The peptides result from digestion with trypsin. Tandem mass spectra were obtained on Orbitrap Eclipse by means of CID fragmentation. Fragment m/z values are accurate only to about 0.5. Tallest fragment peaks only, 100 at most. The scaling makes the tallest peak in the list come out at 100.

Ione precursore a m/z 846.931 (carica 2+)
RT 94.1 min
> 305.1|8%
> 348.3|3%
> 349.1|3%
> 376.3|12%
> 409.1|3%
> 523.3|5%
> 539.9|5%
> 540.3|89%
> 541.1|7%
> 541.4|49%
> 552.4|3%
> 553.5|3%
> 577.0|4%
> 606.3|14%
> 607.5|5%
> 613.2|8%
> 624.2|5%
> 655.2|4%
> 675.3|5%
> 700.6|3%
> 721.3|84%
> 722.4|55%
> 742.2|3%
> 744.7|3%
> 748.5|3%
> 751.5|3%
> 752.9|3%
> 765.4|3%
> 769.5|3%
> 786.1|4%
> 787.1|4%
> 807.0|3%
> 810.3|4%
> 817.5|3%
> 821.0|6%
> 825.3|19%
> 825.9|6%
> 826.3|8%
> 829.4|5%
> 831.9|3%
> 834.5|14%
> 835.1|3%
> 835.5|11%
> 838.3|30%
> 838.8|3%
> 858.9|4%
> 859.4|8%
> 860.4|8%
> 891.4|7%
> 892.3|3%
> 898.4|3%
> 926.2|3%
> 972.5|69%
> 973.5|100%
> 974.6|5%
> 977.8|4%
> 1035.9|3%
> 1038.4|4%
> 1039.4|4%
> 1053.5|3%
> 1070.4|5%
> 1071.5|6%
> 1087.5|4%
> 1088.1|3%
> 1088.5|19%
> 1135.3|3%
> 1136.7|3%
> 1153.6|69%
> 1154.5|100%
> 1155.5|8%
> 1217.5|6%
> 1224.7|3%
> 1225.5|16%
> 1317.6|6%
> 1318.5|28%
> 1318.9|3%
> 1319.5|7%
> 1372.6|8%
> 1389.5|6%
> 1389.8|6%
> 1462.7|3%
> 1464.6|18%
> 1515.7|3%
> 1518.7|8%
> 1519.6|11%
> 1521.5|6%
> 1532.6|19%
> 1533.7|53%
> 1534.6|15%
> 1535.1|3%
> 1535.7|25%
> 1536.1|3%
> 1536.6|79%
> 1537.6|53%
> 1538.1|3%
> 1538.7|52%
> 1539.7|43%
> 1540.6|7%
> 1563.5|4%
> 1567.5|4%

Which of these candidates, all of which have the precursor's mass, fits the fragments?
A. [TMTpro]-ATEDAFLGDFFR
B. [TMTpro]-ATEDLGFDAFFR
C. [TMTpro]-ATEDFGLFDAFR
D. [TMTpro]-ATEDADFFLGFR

Option B. In terms of matched b and y ions, the counts are 8 for A, 15 for B, 10 for C and 8 for D.

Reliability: 99%
Peak labels: 305.1 = y2-NH3, 348.3 = a1, 376.3 = b1, 523.3 = y4-NH3, 540.3 = y4, 541.1 = y4 M+1, 606.3 = b3, 607.5 = b3 M+1, 655.2 = y5, 721.3 = b4, 834.5 = b5, 838.3 = precursor-H2O 2+, 859.4 = y7, 891.4 = b6, 892.3 = b6 M+1, 972.5 = y8, 1087.5 = y9, 1153.6 = b8, 1224.7 = b9, 1317.6 = y11, 1518.7 = b11